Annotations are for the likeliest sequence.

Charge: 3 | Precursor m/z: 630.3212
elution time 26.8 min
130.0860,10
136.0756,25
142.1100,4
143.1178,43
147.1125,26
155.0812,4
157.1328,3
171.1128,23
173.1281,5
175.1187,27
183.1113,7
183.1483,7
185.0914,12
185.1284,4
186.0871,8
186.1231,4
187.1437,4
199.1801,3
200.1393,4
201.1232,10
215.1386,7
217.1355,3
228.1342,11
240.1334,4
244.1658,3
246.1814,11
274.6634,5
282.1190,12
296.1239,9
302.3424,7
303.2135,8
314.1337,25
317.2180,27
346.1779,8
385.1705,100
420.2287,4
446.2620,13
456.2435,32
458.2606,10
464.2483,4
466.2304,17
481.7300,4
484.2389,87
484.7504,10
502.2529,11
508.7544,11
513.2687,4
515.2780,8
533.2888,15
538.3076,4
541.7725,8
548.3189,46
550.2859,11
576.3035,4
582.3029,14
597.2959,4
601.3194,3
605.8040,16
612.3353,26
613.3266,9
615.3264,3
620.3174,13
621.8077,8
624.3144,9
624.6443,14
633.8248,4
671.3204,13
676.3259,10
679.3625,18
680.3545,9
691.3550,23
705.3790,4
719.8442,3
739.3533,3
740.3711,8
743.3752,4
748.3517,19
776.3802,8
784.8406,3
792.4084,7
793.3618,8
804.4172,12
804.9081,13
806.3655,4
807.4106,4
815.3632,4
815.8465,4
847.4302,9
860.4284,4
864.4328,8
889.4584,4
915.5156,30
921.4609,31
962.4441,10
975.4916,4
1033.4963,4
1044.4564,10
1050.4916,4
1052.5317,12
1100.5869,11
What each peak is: y1 +R = 175.1187, y4 +PLY = 548.3189, y4^2 = 274.6634, y5 +M = 679.3625, y6 +Q = 807.4106, y7 +G = 864.4328, y8 +G = 921.4609, y9 +E = 1050.4916, y12^2 +PGF = 676.3259, y13^2 +K = 740.3711, y14^2 +K = 804.4172, y15^3 +H = 582.3029, b3 +SGH = 282.1190, b5 +KK = 538.3076, b8^2 +PGF = 420.2287, b9^2 +E = 484.7504, b10^2 +G = 513.2687, b11^2 +G = 541.7725, b12^2 +Q = 605.8040, b13^2 +M = 671.3204, b14^2 +P = 719.8442, b15^2 +L = 776.3802, b12-17^2 = 597.2959, p-18^3 = 624.3144, p-17^3 = 624.6443, immonium Y = 136.0756
Putative peptide: SGHKKPGFEGGQMPLYR
Match confidence: firm
Modifications: none
Elemental formula: C84H129N25O23S
Theoretical neutral mass: 1887.9414 Da
Error: +0.2 ppm
Intensity explained: 26%
Cleavages seen: 13 of 16
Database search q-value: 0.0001
Neutral mass: 1887.942 Da
Probable co-eluting peptide: HVSPAGAAVGQPLSDVEKK [z=3] - y1 = 147.1125, b7 = 620.3174, b8 = 691.3550, y6 = 705.3790, y8 = 915.5156, b11 = 975.4916, y10 = 1100.5869

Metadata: The proteins were cleaved with trypsin.